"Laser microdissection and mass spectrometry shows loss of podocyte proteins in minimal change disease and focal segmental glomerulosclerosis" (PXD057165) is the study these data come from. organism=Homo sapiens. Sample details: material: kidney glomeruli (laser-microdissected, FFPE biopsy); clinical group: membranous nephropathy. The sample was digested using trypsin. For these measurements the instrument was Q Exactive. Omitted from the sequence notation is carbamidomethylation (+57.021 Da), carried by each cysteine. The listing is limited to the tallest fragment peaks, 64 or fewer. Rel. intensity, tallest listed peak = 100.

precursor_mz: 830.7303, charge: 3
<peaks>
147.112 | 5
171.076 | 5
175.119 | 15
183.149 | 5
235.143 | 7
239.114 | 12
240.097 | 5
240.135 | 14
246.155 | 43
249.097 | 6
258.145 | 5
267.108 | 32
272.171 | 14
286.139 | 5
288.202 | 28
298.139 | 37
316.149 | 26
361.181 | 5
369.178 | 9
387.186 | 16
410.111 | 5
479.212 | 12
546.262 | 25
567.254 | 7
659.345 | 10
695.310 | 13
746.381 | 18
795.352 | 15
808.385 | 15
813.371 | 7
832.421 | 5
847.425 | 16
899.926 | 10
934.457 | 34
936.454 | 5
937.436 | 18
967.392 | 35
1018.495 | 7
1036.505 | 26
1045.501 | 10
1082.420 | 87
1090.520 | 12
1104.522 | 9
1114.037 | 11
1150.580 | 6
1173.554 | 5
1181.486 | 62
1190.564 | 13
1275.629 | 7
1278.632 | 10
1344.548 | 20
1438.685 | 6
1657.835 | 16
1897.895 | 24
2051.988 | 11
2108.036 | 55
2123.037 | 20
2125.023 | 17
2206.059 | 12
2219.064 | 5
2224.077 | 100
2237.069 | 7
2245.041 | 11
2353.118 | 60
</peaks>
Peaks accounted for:
- y1, 175.119
- a2, 239.114
- int(SLG-H2O), 240.135
- y2, 246.155
- b2-H2O, 249.097
- int(SLG), 258.145
- b2, 267.108
- y3, 361.181
- y5, 546.262
- b5, 567.254
- y6, 659.345
- b6, 695.310
- y7, 746.381
- b7, 808.385
- b14-H2O 2+, 813.371
- y8, 847.425
- y9, 934.457
- b8, 937.436
- b9-H2O, 1018.495
- b9, 1036.505
- y11-NH3, 1173.554
- y11, 1190.564
- y18, 2051.988
- y19, 2123.037
- y20-H2O, 2206.059
- y20, 2224.077
- b20, 2245.041
- y21, 2353.118
Assignment: HETAQQLEVLEQQSTSLGQDAR with a sodium ion in place of a proton (+21.982 Da) (unlocalised)
Match probability: 0.90
Other possibilities: none in contention
Source protein: Laminin subunit alpha-5 (LAMA5, O15230)
Position in protein: 2227-2248
Taxon: Homo sapiens
Precursor neutral mass: 2489.169 Da